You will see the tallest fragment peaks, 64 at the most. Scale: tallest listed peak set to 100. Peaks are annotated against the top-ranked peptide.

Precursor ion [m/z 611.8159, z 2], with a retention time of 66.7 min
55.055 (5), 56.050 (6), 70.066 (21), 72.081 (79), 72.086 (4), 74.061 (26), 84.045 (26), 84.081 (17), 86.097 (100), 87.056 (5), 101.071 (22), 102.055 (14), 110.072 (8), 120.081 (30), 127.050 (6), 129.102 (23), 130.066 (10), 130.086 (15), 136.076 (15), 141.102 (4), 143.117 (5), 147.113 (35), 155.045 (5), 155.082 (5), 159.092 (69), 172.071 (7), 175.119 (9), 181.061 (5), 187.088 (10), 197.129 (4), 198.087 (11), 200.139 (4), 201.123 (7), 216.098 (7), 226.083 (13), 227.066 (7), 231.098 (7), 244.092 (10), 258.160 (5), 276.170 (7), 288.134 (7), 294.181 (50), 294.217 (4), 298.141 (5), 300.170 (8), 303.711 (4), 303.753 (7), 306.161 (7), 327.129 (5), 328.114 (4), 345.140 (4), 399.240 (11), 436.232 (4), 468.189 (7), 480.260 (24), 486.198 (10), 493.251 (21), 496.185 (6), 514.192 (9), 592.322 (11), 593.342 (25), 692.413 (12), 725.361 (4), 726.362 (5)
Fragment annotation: imm V at 72.081 | imm T at 74.061 | imm Q-NH3 at 84.045 | imm K-NH3 at 84.081 | imm L/I at 86.097 | a1+ at 101.071 | imm F at 120.081 | y1-H2O+ at 129.102 | y1-NH3+ at 130.086 | y1+ at 147.113 | imm W at 159.092 | a2+ at 216.098 | b2-H2O+ at 226.083 | b2-NH3+ at 227.066 | b2+ at 244.092 | y2-H2O+ at 276.170 | internal TW at 288.134 | y2+ at 294.181 | internal LW at 300.170 | b3-H2O+ at 327.129 | b3-NH3+ at 328.114 | b3+ at 345.140 | internal WVL at 399.240 | y3+ at 480.260 | b4-NH3+ at 514.192 | y4+ at 593.342 | y5+ at 692.413 | b6-H2O+ at 725.361
Possible sequences:
1) QDTWVLWFK (high, 99%)
Formula: C61H83N13O14; Calculated monoisotopic mass: 1221.6182 Da; Precursor error: -0.8 ppm; Share of listed intensity explained: 71%; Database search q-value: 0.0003

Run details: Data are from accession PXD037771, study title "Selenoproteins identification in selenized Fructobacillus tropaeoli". organism=Fructobacillus tropaeoli. Recorded for this sample: strain: CRL 2034; material: cell-free extract; medium: MRSf; time: 24 h growth; extract: size-exclusion chromatography selenium peak fraction, trypsin digest. Digestion: trypsin. Spectra were recorded on Q Exactive HF using HCD fragmentation.